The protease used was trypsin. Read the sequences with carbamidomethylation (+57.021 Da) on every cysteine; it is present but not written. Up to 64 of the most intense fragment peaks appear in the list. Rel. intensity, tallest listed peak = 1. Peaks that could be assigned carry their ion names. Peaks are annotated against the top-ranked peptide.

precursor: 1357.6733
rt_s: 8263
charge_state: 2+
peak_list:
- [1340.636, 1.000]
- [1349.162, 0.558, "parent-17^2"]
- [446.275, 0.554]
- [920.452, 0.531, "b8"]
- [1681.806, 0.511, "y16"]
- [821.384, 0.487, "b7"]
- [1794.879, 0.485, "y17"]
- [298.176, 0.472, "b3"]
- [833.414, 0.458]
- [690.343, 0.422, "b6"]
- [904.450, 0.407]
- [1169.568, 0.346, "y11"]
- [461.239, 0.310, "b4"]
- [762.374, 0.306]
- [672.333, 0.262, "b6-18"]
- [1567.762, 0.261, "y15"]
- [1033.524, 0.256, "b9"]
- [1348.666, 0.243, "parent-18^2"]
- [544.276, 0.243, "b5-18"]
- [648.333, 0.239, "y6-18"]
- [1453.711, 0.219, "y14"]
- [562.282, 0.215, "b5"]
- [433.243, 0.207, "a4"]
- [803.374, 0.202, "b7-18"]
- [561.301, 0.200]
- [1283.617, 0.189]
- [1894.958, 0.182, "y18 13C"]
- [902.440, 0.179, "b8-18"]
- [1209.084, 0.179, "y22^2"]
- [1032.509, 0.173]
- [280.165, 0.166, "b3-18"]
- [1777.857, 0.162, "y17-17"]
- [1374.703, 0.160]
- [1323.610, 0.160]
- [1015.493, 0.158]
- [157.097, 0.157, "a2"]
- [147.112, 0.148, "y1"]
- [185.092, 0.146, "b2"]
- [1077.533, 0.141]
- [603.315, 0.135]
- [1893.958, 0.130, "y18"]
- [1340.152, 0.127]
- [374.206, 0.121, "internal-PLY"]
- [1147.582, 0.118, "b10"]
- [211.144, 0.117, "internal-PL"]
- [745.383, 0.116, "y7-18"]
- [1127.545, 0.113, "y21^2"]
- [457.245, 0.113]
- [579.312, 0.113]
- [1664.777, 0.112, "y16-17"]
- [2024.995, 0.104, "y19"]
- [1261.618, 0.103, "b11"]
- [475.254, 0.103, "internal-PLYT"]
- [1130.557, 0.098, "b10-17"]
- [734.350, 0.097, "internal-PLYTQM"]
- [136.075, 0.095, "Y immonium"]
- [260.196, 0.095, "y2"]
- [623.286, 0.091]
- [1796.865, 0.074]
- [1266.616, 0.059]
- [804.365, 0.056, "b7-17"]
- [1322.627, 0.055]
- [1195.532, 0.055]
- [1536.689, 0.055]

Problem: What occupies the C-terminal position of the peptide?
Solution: That is lysine (K).

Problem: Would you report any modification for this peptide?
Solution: Negative.

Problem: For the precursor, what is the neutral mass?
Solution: (m/z − 1.00728) × 2 = 2713.332 Da.

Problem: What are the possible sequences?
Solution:
1. SPLYTQMVLNNVGQYAATPGSDFLK	98%

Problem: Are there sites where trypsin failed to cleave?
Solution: None.

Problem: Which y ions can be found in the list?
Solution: y1, y2, y11, y14, y15, y16, y17, y18, y19, y21 and y22.

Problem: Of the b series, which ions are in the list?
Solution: b2, b3, b4, b5, b6, b7, b8, b9, b10 and b11.